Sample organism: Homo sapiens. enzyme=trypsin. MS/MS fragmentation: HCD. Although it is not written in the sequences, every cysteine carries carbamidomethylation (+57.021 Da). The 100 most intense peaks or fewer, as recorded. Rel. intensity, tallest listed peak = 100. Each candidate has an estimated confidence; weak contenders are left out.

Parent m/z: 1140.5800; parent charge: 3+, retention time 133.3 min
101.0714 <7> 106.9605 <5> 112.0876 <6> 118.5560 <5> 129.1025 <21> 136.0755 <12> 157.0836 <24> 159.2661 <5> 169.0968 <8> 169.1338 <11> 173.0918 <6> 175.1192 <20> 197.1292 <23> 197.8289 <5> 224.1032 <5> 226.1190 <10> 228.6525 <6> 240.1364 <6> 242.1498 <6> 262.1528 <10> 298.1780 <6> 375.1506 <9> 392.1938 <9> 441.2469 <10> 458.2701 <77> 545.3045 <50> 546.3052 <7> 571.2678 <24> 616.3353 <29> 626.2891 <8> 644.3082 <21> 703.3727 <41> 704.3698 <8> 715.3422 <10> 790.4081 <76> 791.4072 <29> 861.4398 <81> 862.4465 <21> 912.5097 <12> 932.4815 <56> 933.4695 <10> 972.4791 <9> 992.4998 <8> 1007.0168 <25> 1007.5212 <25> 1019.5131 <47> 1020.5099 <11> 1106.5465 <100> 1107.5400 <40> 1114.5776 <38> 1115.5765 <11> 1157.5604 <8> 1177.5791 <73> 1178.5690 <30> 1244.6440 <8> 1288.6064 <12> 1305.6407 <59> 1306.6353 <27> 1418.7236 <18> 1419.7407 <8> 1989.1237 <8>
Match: INKTSPVTASDPAGPSYAAATLQASSAASSASPVSR at M+1
Confidence: very likely
Organism: Homo sapiens
Observed mass: 3418.718 Da (M+1 peak)
Order taken from the database: I1-A9, S10-D11, P12-T21, P33-V34
Peaks accounted for:
1106.5465 y12
861.4398 y9
458.2701 y4
790.4081 y8
1177.5791 y13
1305.6407 y14
932.4815 y10
545.3045 y5
1019.5131 y11
703.3727 y7
1107.5400 y12 13C
1114.5776 b11
616.3353 y6
791.4072 y8 13C
1306.6353 y14 13C
197.1292 int(PV)
862.4465 y9 13C
175.1192 y1
1418.7236 y15
1288.6064 y14-NH3
912.5097 b9
136.0755 Imm-Y
169.1338 int(PV-CO)
1020.5099 y11 13C
1115.5765 b11 13C
262.1528 y2
226.1190 int(PAG)
441.2469 y4-NH3
375.1506 int(TASD)
704.3698 y7 13C
992.4998 b21-NH3²⁺
169.0968 int(PA)
101.0714 Imm-Q
546.3052 y5 13C
298.1780 int(PVT)
242.1498 int(LQ)
112.0876 Imm-R-NH3
173.0918 int(TA)